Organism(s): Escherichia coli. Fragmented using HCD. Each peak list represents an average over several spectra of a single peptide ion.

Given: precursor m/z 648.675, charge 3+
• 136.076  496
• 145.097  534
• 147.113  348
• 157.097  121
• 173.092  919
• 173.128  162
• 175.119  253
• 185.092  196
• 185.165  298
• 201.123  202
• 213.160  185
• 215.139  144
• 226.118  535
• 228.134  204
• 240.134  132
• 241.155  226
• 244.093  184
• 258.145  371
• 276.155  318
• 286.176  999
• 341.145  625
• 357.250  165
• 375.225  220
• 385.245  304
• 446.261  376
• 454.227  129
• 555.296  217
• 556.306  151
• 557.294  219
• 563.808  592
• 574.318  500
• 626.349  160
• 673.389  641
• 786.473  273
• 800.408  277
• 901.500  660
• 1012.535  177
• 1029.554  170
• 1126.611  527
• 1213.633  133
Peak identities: a_2 at 145.097, y_1 at 147.113, int. SP-CO at 157.097, b_2 at 173.092, int. SP at 185.092, int. LV-CO at 185.165, int. LV at 213.160, int. PQ at 226.118, int. VQ at 228.134, int. QD at 244.093, y_2-H2O at 258.145, y_2 at 276.155, b_3 at 286.176, int. PQD at 341.145, a_4 at 357.250, y_3 at 375.225, b_4 at 385.245, y_4 at 446.261, int. PQDL at 454.227, b_6-H2O at 555.296, y_5-H2O at 556.306, y_5-NH3 at 557.294, y_10 2+ at 563.808, y_5 at 574.318, y_6 at 673.389, y_7 at 786.473, y_8 at 901.500, y_9-NH3 at 1012.535, y_9 at 1029.554, y_10 at 1126.611, y_11 at 1213.633
Proposed peptide: TALVMGSASPQDLVQAVEK, probability 99%
From protein: Copper-exporting P-type ATPase (copA, Q59385)
Species: Escherichia coli